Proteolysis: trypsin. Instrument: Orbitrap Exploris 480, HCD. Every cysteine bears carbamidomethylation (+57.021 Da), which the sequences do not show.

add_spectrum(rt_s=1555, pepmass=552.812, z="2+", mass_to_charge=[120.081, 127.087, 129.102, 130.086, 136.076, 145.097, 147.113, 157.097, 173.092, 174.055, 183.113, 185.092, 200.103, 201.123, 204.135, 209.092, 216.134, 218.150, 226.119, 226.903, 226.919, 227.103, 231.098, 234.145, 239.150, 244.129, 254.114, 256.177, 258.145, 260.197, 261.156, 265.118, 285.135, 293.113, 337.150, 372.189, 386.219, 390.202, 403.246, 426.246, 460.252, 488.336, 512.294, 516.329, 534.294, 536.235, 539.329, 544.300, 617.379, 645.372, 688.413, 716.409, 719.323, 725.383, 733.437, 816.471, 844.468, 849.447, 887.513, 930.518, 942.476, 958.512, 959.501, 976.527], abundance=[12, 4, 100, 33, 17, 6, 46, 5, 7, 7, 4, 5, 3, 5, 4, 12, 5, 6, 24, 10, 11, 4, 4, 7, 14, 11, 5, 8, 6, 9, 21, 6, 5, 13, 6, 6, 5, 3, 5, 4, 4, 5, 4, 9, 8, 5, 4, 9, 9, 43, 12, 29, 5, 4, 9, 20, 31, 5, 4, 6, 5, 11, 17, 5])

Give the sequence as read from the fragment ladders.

The precursor ion (m/z 552.812, charge 2+) has a neutral mass of 1103.609 Da.

y series, read from the C-terminus, beginning at water plus a proton (19.018):
y1 147.113: +128.095 = K
y2 261.156: +114.043 = N
y4 460.252: +199.096 = a gap that may be A + Q (this step gives no order)
y(n) 849.447: +389.195 = a gap that this step does not resolve
What remains between the final y ion and the whole peptide (MH+)? 255.17 = a gap that may be R + V (this step gives no order)

The b series goes from the N-terminus, and its starting value is a proton (1.007):
b2 256.177: +255.170 = a gap that may be R + V (this step gives no order)
b3 403.246: +147.069 = F
b4 516.329: +113.083 = L/I
b5 645.372: +129.043 = E
b6 716.409: +71.037 = A
b7 844.468: +128.059 = Q
b8 958.512: +114.044 = N
Interval from the last b ion to the full peptide (MH+ less H2O): 128.09 = K

Putting the steps together: [gap 255.170]FLEAQNK. This is not a full sequence. Each L may be isoleucine.

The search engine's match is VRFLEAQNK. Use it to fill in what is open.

Gap 255.170 -> VR (255.170)
Peptide mass: 1103.609 Da (calculated).

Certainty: almost certain
Peak identities: {"120.081": "immonium F", "129.102": "y1-H2O", "130.086": "y1-NH3", "147.113": "y1", "200.103": "int(AQ)", "239.150": "b2-NH3", "244.129": "y2-NH3", "256.177": "b2", "261.156": "y2", "372.189": "y3-NH3", "386.219": "b3-NH3", "390.202": "int(FLE)", "403.246": "b3", "460.252": "y4", "488.336": "a4", "516.329": "b4", "544.300": "precursor-NH3²⁺", "617.379": "a5", "645.372": "b5", "688.413": "a6", "716.409": "b6", "816.471": "a7", "844.468": "b7", "849.447": "y7", "930.518": "a8", "958.512": "b8"}